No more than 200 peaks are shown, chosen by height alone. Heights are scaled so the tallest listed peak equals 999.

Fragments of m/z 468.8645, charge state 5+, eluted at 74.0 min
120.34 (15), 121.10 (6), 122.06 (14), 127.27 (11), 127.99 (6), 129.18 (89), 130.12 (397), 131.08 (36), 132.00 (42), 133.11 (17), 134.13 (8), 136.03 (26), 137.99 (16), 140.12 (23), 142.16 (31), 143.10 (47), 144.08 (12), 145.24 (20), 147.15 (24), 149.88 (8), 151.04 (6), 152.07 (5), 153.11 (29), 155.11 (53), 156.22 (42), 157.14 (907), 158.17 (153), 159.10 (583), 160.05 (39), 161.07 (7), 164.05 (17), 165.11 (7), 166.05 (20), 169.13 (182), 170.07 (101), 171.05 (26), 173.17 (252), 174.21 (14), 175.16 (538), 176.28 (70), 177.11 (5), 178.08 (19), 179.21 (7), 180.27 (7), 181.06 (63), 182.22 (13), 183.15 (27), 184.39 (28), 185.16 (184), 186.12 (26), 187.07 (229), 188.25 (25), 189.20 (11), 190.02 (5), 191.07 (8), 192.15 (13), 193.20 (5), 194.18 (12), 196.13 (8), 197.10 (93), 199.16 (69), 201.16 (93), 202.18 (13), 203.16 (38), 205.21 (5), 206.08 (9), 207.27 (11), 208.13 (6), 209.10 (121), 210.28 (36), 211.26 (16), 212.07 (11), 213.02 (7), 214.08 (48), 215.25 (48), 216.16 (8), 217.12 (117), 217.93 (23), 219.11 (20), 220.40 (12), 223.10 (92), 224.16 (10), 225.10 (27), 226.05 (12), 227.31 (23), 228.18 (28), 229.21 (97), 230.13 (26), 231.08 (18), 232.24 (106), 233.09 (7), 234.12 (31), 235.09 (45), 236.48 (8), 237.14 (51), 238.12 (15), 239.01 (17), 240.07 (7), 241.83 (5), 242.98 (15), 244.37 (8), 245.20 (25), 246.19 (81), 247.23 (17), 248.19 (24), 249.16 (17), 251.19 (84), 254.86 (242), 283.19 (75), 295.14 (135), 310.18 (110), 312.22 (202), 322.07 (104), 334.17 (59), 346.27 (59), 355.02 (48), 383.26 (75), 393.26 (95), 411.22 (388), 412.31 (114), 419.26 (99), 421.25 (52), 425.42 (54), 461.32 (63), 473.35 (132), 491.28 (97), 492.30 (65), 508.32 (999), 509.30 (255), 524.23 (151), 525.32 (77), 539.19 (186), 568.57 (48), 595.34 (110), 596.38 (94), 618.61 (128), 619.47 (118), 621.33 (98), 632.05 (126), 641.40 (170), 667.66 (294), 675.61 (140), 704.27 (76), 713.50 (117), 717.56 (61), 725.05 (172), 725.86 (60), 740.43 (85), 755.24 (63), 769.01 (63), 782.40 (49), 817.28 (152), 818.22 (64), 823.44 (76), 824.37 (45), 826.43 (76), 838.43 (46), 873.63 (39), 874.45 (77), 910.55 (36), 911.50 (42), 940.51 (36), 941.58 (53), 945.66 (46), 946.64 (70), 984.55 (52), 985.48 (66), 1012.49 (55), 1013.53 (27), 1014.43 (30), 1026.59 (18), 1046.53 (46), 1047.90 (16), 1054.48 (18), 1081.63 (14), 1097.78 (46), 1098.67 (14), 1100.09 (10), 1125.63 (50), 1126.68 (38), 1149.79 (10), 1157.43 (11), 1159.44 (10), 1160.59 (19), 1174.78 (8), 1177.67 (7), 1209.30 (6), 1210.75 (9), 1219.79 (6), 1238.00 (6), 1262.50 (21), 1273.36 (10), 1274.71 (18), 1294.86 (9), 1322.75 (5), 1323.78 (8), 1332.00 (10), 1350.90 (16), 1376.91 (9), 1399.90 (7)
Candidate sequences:
1. AITTAHLALDAADRLWIPVHR (99%)
Molecular formula: C106H170N32O28 | Precursor error: -0.0 ppm | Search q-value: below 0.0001 | From protein: 2,3-bisphosphoglycerate-dependent phosphoglycerate mutase (gpmA, A0QR00) | Residues: 61-81 | Precursor neutral mass: 2339.286 Da | Residues whose order the peaks leave open: A1-I2, T3-H6, A8-L9, A12-W16
Peak labels: 508.32 y4, 157.14 a2 or y1-H2O, 159.10 imm. W, 175.16 y1, 411.22 y3, 667.66 y11++, 509.30 y4 13C, 254.86 y4++, 312.22 y2, 185.16 b2, 725.05 y12++, 817.28 y14++, 295.14 y2-NH3, 632.05 y10++, 412.31 y3 13C, 595.34 b6, 621.33 y5, 491.28 y4-NH3, 393.26 y3-H2O, 873.63 y15++

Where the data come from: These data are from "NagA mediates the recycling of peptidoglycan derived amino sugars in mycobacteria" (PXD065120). The sample originates from Mycolicibacterium smegmatis. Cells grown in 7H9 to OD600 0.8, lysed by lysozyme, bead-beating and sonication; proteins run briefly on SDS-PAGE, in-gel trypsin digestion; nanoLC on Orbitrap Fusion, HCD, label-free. Digestion: trypsin. What were the spectra measured on? Orbitrap Fusion. Fragments were measured at unit resolution, so match them within 0.5 m/z.